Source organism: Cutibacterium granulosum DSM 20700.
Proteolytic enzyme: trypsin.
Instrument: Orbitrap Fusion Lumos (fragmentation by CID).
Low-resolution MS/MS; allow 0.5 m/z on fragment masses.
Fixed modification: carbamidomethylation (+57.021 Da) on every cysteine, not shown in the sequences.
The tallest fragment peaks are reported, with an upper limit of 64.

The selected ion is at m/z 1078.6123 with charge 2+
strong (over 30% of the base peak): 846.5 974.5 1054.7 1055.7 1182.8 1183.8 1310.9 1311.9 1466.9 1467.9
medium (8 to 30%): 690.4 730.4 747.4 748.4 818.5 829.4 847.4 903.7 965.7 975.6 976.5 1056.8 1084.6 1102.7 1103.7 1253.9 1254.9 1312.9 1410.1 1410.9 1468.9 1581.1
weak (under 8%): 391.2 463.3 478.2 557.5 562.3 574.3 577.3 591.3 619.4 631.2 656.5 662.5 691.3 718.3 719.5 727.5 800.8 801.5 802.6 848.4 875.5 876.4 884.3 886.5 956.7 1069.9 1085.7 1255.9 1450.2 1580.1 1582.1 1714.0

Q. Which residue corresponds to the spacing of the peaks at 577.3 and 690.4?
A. Gap of 113.1 observed, consistent with residue mass 113.1 for leucine or isoleucine (L/I).

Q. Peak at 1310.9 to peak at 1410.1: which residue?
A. The gap comes to 99.2. The residue that fits is valine (V), residue mass 99.1.

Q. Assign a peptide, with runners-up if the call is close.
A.
1. VQYWLGVGAQPTEAVIALLK (0.99)

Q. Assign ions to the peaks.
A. y5 557.5, y6 656.5, y7 727.5, y10 1054.7, y11 1182.8, y12 1253.9, y13 1310.9, y14 1410.1, y15 1466.9, y16 1580.1, b3 391.2, b4 577.3, b5 690.4, b6 747.4, b7 846.5, b8 903.7, b9 974.5, b10 1102.7, b6-NH3 730.4, b7-NH3 829.4, b8-NH3 886.5, b9-H2O 956.7, b10-H2O 1084.6, a5 662.5, a7 818.5, a8 875.5, precursor-H2O++ 1069.9, b5 M+1 691.3, b7 M+1 847.4, b9 M+1 975.6, y10 M+1 1055.7, b10 M+1 1103.7, y13 M+1 1311.9, y14 M+1 1410.9

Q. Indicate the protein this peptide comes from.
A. Small ribosomal subunit protein bS16 (rpsP, U1F7Q9), residues 56 to 75.

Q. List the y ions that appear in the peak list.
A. y5, y6, y7, y10, y11, y12, y13, y14, y15 and y16.

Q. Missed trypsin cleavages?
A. None present.

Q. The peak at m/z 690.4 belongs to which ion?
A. The ion b5 gives the peak at m/z 690.4; it corresponds to the first 5 residues (VQYWL), charge 1+.